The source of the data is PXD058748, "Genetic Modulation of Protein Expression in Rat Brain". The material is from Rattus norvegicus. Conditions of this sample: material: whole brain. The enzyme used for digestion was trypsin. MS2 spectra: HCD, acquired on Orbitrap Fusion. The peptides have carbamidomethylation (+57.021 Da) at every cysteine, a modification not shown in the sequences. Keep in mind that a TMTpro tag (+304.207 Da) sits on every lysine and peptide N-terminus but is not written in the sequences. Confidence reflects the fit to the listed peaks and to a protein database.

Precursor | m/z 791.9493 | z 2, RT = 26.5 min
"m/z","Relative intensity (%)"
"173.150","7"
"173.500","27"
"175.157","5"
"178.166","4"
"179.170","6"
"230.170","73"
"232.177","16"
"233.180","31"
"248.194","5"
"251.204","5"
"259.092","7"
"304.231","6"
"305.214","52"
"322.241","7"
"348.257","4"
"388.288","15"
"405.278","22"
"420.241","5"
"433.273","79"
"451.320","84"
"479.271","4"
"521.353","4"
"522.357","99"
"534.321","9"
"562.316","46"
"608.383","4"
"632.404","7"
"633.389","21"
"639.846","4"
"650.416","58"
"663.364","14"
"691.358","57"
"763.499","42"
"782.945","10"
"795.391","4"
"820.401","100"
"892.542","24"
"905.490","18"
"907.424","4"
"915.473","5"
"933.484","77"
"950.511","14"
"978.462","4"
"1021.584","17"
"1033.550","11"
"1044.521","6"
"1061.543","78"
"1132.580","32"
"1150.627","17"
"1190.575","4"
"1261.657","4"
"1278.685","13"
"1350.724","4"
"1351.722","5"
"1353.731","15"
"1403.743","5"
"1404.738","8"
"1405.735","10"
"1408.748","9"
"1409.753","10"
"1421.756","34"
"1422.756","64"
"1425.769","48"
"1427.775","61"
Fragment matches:
| m/z | ion |
|---|---|
| 820.401 | b4+ |
| 522.357 | y2+ |
| 451.320 | y1+ |
| 433.273 | b1+ |
| 1061.543 | b6+ |
| 933.484 | b5+ |
| 650.416 | y3+ |
| 691.358 | b3+ |
| 305.214 | whole tag |
| 562.316 | b2+ |
| 763.499 | y4+ |
| 1132.580 | b7+ |
| 892.542 | y5+ |
| 405.278 | a1+ |
| 633.389 | y3-NH3+ |
| 905.490 | a5+ |
| 1021.584 | y6+ |
| 1150.627 | y7+ |
| 663.364 | a3+ |
| 1033.550 | a6+ |
| 782.945 | precursor-H2O++ |
| 534.321 | a2+ |
| 259.092 | EE internal |
| 632.404 | y3-H2O+ |
| 1044.521 | b6-NH3+ |
| 915.473 | b5-H2O+ |
Match: QEEELQAK (confidence 0.99)
Mods: only the fixed ones | Backbone bonds with an ion: 7 of 7 | From protein: Myosin-10 (Myh10, Q9JLT0) | Protein positions: 850-857 | Organism: Rattus norvegicus